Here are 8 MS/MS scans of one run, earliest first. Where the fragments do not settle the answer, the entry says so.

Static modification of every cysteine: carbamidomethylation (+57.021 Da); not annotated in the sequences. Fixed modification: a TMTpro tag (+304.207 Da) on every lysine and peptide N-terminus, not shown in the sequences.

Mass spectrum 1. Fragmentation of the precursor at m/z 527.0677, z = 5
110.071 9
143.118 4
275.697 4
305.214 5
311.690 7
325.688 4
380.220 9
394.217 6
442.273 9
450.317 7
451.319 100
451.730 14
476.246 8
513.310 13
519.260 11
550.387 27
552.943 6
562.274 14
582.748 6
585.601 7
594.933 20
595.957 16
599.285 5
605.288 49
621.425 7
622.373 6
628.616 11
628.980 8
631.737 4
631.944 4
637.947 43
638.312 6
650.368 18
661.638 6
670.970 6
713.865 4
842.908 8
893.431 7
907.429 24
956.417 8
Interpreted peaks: 451.319 -> y1, 637.947 -> b13+++, 550.387 -> y2, 907.429 -> b13-H3PO4++, 594.933 -> b12+++, 650.368 -> b3, 451.730 -> b5++, 513.310 -> b2, 110.071 -> imm(H), 442.273 -> b1, 956.417 -> b13++, 842.908 -> b12-H3PO4++, 621.425 -> y3, 394.217 -> b4++, 622.373 -> a3, 670.970 -> b14+++, 305.214 -> cleaved tag, 325.688 -> b3++, 275.697 -> y2++, 713.865 -> b10-H3PO4++
Best hit: HAHHDLGRES(ph)EEEVAVK (prob. 0.99)
Molecular formula: C97[13C]14H178N29[15N]4O38P

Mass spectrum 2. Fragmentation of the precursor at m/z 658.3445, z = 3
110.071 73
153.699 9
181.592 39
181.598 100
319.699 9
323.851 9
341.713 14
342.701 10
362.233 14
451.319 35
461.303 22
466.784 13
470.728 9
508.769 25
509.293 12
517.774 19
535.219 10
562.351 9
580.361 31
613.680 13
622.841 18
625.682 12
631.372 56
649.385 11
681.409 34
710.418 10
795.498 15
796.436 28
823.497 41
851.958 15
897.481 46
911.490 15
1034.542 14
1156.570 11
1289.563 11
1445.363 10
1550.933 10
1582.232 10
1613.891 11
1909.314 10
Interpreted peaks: 110.071 -> imm(H), 631.372 -> b4-H3PO4, 897.481 -> y5, 451.319 -> y1, 681.409 -> y3, 580.361 -> y2, 796.436 -> y4, 508.769 -> y6-H2O++, 461.303 -> b2, 517.774 -> y6++, 622.841 -> y8++, 1034.542 -> y6, 362.233 -> b1, 625.682 -> parent-H3PO4+++, 562.351 -> b3
Best hit: GVTS(ph)PLHTDTEK (prob. 0.95)
Molecular formula: C70[13C]14H140N17[15N]4O30P

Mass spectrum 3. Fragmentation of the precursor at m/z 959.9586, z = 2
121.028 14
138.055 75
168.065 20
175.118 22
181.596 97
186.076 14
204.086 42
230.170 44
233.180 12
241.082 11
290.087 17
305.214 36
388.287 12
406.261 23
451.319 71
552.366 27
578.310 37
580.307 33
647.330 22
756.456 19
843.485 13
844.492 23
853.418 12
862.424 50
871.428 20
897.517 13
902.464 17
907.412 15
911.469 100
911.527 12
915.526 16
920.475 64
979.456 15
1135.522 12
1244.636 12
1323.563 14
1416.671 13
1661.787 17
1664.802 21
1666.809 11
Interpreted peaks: 451.319 -> y1, 578.310 -> b3, 305.214 -> cleaved tag, 552.366 -> y2, 406.261 -> b1, 647.330 -> b4-H3PO4, 756.456 -> y4, 907.412 -> b6-H3PO4, 843.485 -> y5
Best hit: TGDS(ph)MEASGFTK (prob. 0.99)
Molecular formula: C66[13C]14H130N15[15N]4O30PS

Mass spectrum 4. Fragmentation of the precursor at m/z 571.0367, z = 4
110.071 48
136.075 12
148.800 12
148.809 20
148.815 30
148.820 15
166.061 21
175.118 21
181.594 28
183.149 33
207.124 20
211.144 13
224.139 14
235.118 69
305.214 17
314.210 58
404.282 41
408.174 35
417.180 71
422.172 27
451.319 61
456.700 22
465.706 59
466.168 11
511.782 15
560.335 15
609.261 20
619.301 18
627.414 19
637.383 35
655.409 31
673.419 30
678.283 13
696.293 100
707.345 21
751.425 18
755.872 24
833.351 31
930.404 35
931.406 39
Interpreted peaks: 451.319 -> y1, 110.071 -> imm(H), 404.282 -> b1, 637.383 -> y3, 673.419 -> b4-H3PO4, 755.872 -> y10++, 707.345 -> y9++, 751.425 -> y4, 305.214 -> cleaved tag, 560.335 -> b3-H3PO4, 511.782 -> b7-H3PO4++
Best hit: VSS(ph)IPHDLCHNGEK (prob. 0.55); VS(ph)SIPHDLCHNGEK (prob. 0.45)
The fragments leave the site open.

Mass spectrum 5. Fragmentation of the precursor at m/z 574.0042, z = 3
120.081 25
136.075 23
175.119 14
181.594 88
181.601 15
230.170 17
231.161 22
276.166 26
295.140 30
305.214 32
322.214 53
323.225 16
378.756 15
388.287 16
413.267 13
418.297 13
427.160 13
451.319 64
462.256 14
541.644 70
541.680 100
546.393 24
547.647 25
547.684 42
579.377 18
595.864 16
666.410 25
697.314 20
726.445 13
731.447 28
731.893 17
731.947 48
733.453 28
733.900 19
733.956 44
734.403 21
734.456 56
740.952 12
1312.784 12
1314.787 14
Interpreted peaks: 451.319 -> y1, 322.214 -> b3-H3PO4++, 305.214 -> cleaved tag, 666.410 -> y3, 231.161 -> b1++, 579.377 -> y2, 378.756 -> b4-H3PO4++, 462.256 -> b5-H2O++
Best hit: RLS(ph)LSLSQK (prob. 0.99)
Molecular formula: C60[13C]14H133N16[15N]4O23P

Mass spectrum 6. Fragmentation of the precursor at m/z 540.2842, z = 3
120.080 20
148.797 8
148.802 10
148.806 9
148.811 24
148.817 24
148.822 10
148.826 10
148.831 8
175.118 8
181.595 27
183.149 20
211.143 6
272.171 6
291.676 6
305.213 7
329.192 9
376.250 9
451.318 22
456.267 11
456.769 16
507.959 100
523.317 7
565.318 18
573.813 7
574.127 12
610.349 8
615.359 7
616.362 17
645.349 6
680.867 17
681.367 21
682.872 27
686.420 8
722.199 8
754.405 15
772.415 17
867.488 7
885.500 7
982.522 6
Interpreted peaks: 120.080 -> imm(F), 565.318 -> y5-NH3, 456.267 -> y8-H3PO4++, 329.192 -> y3, 376.250 -> b1, 175.118 -> y1, 610.349 -> b3, 523.317 -> b2, 305.213 -> cleaved tag, 291.676 -> y5++
Best hit: AFSFS(ph)LPRPGR (prob. 0.98)
Molecular formula: C65[13C]7H113N18[15N]2O20P

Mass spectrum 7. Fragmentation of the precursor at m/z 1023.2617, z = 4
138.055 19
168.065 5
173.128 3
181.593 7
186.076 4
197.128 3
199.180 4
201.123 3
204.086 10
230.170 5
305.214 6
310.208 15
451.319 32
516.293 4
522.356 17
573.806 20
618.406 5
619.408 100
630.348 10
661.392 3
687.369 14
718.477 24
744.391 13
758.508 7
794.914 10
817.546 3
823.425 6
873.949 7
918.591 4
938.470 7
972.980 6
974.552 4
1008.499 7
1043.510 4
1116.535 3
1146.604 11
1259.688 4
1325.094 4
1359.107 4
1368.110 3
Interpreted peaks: 619.408 -> y3, 451.319 -> y1, 718.477 -> y4, 573.806 -> b7++, 522.356 -> y2, 310.208 -> y3++, 687.369 -> b9++, 744.391 -> b10++, 1146.604 -> b7, 794.914 -> b11++, 630.348 -> b8++, 938.470 -> b14++, 1008.499 -> b16-H3PO4++, 873.949 -> b13++, 972.980 -> b15-H3PO4++, 823.425 -> b12++, 305.214 -> cleaved tag, 918.591 -> y6, 1259.688 -> b8, 516.293 -> b6++, 817.546 -> y5, 173.128 -> SL-CO internal, 1116.535 -> b18-H3PO4++, 197.128 -> VP internal, 201.123 -> SL internal, 1368.110 -> b23-H3PO4++, 661.392 -> b3
Best hit: RAEQIEDINNTGTES(ph)ASEEGDDSLLITVVPAK (prob. 0.95)
Molecular formula: C157[13C]14H284N41[15N]4O67P

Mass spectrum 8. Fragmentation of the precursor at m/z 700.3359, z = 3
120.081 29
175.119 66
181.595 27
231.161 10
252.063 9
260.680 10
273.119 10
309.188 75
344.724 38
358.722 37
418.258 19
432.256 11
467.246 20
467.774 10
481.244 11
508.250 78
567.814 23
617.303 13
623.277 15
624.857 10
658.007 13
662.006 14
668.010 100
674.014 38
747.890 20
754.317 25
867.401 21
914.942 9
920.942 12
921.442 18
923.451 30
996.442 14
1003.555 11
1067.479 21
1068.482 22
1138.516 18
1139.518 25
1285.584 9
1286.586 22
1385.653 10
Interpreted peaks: 508.250 -> y4, 309.188 -> b3-H3PO4++, 175.119 -> y1, 358.722 -> b4-H3PO4++, 120.081 -> imm(F), 1139.518 -> y10 13C, 754.317 -> y6, 567.814 -> b8-H3PO4++, 1068.482 -> y9 13C, 1067.479 -> y9, 867.401 -> y7, 1138.516 -> y10, 623.277 -> y5, 996.442 -> y8, 481.244 -> b5++, 432.256 -> b5-H3PO4++, 231.161 -> b1++, 273.119 -> y2-NH3, 467.774 -> b6-H3PO4++, 1285.584 -> y11
Best hit: RSS(ph)VFAAEIMDAFDR (prob. 0.80); RS(ph)SVFAAEIMDAFDR (prob. 0.15)
The fragments leave the site open.

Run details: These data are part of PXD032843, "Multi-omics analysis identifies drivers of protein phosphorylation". The sample comes from Mus musculus. Recorded for this sample: strain: Collaborative Cross strains (mixed in multiplex); material: heart; treatment: fasted 6 hours; extract: Fe-NTA phosphopeptide enrichment; multiplexed samples: male and female mice of 58 Collaborative Cross strains plus pooled reference. Proteolysis: trypsin. Dissociation method: HCD.